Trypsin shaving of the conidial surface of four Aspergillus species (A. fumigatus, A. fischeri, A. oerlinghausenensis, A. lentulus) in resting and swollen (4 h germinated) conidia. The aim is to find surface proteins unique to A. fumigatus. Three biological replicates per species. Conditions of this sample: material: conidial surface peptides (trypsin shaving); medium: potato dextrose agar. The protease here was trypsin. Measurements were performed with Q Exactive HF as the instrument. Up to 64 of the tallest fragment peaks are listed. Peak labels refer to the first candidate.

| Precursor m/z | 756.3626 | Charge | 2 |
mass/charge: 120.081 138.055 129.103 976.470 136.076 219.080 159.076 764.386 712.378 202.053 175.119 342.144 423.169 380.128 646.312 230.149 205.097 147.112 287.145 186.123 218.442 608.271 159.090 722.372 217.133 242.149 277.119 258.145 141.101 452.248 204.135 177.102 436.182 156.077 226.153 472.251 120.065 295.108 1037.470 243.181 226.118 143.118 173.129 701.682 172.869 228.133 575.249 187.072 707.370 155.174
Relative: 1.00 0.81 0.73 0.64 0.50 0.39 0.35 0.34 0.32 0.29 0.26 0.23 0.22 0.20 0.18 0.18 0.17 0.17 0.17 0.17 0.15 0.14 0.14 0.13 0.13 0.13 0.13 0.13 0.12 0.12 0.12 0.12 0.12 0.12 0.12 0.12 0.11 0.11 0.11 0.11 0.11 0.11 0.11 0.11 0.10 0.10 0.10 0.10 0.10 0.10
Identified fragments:
| m/z | ion |
|---|---|
| 147.112 | y1 |
| 204.135 | y2 |
| 452.248 | y4 |
| 707.370 | y7 |
| 764.386 | y8 |
| 976.470 | y10 |
| 219.080 | b2 |
| 423.169 | b4 |
| 129.103 | y1-H2O |
| 186.123 | y2-H2O |
| 472.251 | b5-CH4SO |
| 120.081 | F immonium |
Peptide call: AM(ox)FGIPDGPSATFGK (99%)
Calculated mass: 1510.7126 Da
Mass error: -1.3 ppm
Matched intensity: 38%
Cleavages seen: 8 of 14
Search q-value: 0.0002
Order not shown by the fragments: A1-M2, F3-G4, P6-D7, P9-A11, T12-F13